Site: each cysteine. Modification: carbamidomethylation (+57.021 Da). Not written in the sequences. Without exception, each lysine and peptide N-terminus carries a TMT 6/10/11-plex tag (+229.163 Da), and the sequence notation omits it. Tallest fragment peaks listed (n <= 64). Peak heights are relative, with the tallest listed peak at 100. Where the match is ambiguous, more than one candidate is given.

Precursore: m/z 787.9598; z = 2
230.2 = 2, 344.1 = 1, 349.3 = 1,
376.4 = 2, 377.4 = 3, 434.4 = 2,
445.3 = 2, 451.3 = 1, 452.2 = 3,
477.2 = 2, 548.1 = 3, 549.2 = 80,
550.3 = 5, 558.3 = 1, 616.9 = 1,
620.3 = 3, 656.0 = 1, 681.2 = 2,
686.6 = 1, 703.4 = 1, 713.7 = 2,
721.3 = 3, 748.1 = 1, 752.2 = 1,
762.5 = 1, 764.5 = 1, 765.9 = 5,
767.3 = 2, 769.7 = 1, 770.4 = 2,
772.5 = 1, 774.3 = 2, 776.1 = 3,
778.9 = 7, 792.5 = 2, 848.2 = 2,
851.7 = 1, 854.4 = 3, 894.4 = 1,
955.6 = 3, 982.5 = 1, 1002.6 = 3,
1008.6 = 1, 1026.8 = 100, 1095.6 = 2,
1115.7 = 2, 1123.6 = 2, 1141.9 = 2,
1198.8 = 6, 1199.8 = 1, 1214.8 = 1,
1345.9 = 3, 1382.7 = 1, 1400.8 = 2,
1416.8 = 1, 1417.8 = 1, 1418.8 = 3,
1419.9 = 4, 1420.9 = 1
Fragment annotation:
ion	m/z
y10	1026.8
b3	549.2
y12	1198.8
b3 13C	550.3
y9	955.6
b1	377.4
b8	1002.6
b5	721.3
y8	854.4
b4	620.3
b6	792.5
y11	1141.9
b2	434.4
y12 13C	1199.8
Sequences that fit:
1. FGN[Deamidated]ATAPLLVSVR [high]
Mods: deamidation on N3
Calculated mass: 1573.9031 Da
Mass error: +1.2 ppm
Intensity explained: 72%
Species: Paratrimastix pyriformis
Stretches of unproven order: P7-L8, L9-R13

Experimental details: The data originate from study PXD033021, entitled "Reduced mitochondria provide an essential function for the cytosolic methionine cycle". This sample is of Paratrimastix pyriformis origin. Experimental condition: material: cells; tmt channels: differential centrifugation subcellular fractions (LOPIT). The peptides come from proteins digested with trypsin. Mass spectrometer: Orbitrap Fusion. Fragmentation method: CID. The fragment scans are low resolution (about ±0.5 m/z).